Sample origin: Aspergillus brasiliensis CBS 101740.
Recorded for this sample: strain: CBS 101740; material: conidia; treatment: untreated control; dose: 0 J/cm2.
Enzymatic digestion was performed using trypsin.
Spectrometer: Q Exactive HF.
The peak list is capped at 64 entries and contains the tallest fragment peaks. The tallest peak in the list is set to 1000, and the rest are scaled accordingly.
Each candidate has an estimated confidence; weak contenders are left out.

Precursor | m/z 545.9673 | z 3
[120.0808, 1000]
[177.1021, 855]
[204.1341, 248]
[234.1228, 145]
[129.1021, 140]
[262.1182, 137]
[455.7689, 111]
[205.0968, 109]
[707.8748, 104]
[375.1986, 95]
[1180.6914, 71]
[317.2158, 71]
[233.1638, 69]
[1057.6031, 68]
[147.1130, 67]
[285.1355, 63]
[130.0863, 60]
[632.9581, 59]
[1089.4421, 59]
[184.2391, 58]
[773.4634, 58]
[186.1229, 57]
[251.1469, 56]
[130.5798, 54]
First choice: GFNFLFHLETLIGK
Confidence in the match: 99%
PTMs: none
Molecular formula: C80H118N18O19
Precursor error: -1.2 ppm
Intensity explained: 86%
Bonds covered: 7 of 13
Protein match: Leukotriene A(4) hydrolase (ASPBRDRAFT_200201, A0A1L9U763)
Position in protein: 437-450
Measured neutral mass: 1634.880 Da
Peaks accounted for:
[120.0808, 1000] = immonium F
[177.1021, 855] = a2
[204.1341, 248] = y2
[234.1228, 145] = FN-CO internal
[129.1021, 140] = y1-H2O
[262.1182, 137] = FN internal
[455.7689, 111] = y8 2+
[205.0968, 109] = b2
[707.8748, 104] = b12-H2O 2+
[375.1986, 95] = none
[1180.6914, 71] = none
[317.2158, 71] = y3
[233.1638, 69] = none
[1057.6031, 68] = y9
[147.1130, 67] = y1
[285.1355, 63] = FH internal
[130.0863, 60] = y1-NH3
[632.9581, 59] = none
[1089.4421, 59] = none
[184.2391, 58] = none
[773.4634, 58] = y7
[186.1229, 57] = y2-H2O
[251.1469, 56] = none
[130.5798, 54] = none